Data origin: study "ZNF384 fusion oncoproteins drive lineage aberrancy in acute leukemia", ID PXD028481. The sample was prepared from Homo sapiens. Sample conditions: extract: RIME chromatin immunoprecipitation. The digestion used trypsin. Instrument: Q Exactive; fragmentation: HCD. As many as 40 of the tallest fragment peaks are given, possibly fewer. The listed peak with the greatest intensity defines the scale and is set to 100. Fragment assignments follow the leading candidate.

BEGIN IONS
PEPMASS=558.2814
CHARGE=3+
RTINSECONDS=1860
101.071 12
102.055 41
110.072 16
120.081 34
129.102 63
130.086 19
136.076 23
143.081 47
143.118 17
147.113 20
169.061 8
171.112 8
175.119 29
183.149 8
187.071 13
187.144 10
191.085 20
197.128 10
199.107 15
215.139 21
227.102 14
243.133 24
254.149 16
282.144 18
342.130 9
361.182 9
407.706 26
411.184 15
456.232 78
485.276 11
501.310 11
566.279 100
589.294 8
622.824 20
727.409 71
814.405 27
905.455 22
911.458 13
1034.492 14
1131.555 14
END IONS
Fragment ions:
147.113 y1 +K
905.455 y7
1034.492 y8 +E
1131.555 y9 +P
566.279 y9++
622.824 y10++ +L
187.071 b2 +EG
129.102 y1-H2O
130.086 y1-NH3
169.061 b2-H2O
282.144 b3-H2O
411.184 b4-H2O
102.055 a1
342.130 int PED
Best candidate: EGLELPEDEEEKKK (confidence 90%)
Modifications: none
Calculated monoisotopic mass: 1671.8203 Da
Error: +1.2 ppm
Share of listed intensity explained: 39%
Backbone bonds with an ion: 6 of 13
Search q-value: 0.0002
Neutral mass: 1671.822 Da